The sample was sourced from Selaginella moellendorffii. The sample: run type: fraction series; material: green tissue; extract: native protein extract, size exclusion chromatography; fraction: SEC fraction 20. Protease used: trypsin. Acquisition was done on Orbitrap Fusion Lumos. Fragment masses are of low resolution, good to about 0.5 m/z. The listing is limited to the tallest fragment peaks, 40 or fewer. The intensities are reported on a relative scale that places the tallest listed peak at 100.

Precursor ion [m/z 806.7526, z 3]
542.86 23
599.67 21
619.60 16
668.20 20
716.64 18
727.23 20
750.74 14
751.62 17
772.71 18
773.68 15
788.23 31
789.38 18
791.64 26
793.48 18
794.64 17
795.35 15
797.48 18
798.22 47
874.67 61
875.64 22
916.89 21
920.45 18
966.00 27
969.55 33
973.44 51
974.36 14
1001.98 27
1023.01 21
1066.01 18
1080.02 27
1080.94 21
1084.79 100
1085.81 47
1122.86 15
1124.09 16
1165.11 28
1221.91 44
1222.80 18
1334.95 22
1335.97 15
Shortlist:
#1 DGMLYVASEVGVLPIPDSDIISK (strong)
Chemical formula: C108H176N24O36S; Theoretical neutral mass: 2417.2400 Da; Mass error: -1.7 ppm; Measured neutral mass: 2417.236 Da; Order not shown by the fragments: D1-G2, M3-L4, V6-S8, V10-G11, P16-K23
Identified fragments: y8 (874.67), y10 +PI (1084.79), y11 2+ +L (599.67), y14 2+ +VGV (727.23), y15 2+ +E (791.64), y18 2+ +VAS (920.45), y19 2+ +Y (1001.98), y21 2+ +ML (1124.09), b11 (1122.86), b12 +V (1221.91), b13 +L (1334.95), b13 2+ (668.20), b14 2+ +P (716.64), y8 13C (875.64), y10 13C (1085.81), b12 13C (1222.80), b13 13C (1335.97)